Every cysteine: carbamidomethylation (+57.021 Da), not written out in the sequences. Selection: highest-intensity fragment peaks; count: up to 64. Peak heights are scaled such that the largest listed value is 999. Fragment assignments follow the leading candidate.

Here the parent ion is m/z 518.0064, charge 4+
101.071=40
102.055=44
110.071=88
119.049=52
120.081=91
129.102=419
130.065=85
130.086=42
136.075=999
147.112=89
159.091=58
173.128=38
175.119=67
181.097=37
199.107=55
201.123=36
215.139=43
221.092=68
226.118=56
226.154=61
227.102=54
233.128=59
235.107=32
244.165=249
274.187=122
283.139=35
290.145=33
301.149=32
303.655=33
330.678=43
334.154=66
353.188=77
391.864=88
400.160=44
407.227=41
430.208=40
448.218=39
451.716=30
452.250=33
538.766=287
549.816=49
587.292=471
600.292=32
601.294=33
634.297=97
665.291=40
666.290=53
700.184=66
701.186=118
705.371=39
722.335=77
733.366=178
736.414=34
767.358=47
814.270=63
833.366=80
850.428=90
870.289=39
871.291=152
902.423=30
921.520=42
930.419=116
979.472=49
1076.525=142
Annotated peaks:
| m/z | ion |
|---|---|
| 147.112 | y1 |
| 244.165 | y2 |
| 407.227 | y3 |
| 722.335 | y6 |
| 850.428 | y7 |
| 979.472 | y8 |
| 1076.525 | y9 |
| 538.766 | y9^2 |
| 587.292 | y10^2 |
| 391.864 | y10^3 |
| 301.149 | b3 |
| 448.218 | b4 |
| 634.297 | b5 |
| 733.366 | b6 |
| 129.102 | y1-H2O |
| 130.086 | y1-NH3 |
| 226.154 | y2-H2O |
| 283.139 | b3-H2O |
| 430.208 | b4-H2O |
| 705.371 | a6 |
| 199.107 | PE-CO internal |
| 227.102 | PE internal |
| 334.154 | FW internal |
| 452.250 | PPEK internal |
| 102.055 | E immonium |
| 120.081 | F immonium |
| 136.075 | Y immonium |
| 159.091 | W immonium |
Sequence: GDKFWVYPPEKGEEYPK
Assignment confidence: 99%
Lower-ranked matches: -
Elemental formula: C99H137N21O28; Calculated mass: 2067.9942 Da; Error: +1.1 ppm; Backbone bonds with an ion: 12 of 16; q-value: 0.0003; Precursor neutral mass: 2067.996 Da

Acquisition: The protease used was trypsin. MS instrument: Q Exactive HF-X.